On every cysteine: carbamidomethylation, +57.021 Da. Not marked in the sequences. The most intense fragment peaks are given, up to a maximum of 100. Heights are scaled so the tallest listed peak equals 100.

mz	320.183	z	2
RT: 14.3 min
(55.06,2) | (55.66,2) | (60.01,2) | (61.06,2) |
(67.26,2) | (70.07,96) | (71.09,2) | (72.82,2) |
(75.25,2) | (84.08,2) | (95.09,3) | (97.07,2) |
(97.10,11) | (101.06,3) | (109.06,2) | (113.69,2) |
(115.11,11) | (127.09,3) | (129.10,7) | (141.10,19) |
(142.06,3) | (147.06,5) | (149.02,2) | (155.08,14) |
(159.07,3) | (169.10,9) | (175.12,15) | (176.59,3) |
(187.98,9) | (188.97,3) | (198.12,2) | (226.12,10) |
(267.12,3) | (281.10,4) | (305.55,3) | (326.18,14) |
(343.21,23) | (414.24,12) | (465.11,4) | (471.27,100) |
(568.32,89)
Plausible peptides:
- APGAPAR - 0.95
Modifications: none | Molecular formula: C27H46N10O8 | Share of listed intensity explained: 80% | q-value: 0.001 | Order taken from the database: P5-A6
Labelled peaks:
  175.12 y_1
  343.21 y_3
  414.24 y_4
  471.27 y_5
  568.32 y_6
  169.10 b_2
  226.12 b_3
  326.18 y_3-NH3
  141.10 a_2
  198.12 a_3
  127.09 internal-PG-CO
  155.08 internal-PG
  70.07 immonium P

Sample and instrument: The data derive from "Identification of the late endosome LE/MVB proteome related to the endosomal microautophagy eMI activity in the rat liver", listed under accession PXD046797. The sample originates from Rattus norvegicus. The peptides come from proteins digested with trypsin.